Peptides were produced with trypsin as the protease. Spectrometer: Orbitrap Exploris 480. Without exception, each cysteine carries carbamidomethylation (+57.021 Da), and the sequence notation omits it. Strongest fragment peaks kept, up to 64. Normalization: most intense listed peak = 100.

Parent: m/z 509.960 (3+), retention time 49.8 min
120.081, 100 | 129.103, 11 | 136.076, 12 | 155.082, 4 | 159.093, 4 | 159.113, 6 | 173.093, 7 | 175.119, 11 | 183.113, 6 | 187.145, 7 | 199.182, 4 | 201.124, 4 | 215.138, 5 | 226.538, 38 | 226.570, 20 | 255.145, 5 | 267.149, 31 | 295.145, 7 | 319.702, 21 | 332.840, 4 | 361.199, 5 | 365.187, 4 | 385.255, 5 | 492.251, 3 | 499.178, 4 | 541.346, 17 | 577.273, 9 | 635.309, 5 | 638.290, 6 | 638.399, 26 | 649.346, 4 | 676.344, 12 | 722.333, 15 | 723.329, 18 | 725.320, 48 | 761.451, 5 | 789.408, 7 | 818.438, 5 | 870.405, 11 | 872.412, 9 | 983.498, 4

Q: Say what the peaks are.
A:
m/z 175.119: y(1)
m/z 385.255: y(3)
m/z 541.346: y(5)
m/z 638.399: y(6)
m/z 319.702: y(6)^2
m/z 577.273: b(4)
m/z 676.344: b(5)
m/z 255.145: y(2)-NH3
m/z 136.076: imm Y

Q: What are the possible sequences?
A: QRYEVLTPGVIPR
How sure: 99%

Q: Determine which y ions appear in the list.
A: y1, y3, y5 and y6.